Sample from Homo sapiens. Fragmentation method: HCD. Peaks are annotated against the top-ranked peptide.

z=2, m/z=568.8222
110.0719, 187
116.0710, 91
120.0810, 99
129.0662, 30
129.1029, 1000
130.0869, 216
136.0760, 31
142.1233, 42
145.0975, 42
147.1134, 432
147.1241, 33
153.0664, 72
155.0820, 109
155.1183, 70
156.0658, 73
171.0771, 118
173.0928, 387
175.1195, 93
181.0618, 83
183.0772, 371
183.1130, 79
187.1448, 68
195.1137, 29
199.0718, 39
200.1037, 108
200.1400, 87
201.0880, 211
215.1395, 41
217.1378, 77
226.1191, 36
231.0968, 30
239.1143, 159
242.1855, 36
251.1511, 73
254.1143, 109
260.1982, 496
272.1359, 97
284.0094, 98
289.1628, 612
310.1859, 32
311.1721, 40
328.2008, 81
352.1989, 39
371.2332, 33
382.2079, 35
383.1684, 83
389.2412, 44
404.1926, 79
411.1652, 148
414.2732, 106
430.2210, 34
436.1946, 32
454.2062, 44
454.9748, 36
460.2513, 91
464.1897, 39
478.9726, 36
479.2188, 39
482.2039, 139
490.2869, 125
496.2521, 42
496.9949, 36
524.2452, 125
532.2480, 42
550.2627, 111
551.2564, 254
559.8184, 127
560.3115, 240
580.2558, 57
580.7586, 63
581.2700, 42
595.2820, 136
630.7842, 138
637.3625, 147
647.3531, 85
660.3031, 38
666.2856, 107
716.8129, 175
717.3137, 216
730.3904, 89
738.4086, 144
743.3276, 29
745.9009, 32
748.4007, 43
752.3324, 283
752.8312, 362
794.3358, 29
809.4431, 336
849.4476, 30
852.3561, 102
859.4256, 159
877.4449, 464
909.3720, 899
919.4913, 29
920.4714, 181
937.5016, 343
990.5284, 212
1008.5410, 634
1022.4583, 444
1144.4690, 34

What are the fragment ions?
y1+ (147.11); y2+ (260.20); y3+ (389.24); y4+ (490.29); y5+ (637.36); y6+ (738.41); y7+ (809.44); y8+ (937.50); y9+ (1008.54); b2+ (200.14); b3+ (328.20); b6+ (647.35); b7+ (748.40); b8+ (877.44); b9+ (990.53); y1-H2O+ (129.10); y1-NH3+ (130.09); y2-H2O+ (242.19); y3-H2O+ (371.23); y8-H2O+ (919.49); y8-NH3+ (920.47); y8-H2O++ (460.25); b2-NH3+ (183.11); b3-H2O+ (310.19); b3-NH3+ (311.17); b4-NH3+ (382.21); b7-H2O+ (730.39); b8-H2O++ (430.22); a8+ (849.45); precursor-H2O++ (559.82); precursor-NH3++ (560.31); int TFTE (479.22); imm F (120.08)

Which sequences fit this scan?
KAQATFTEIK (confident)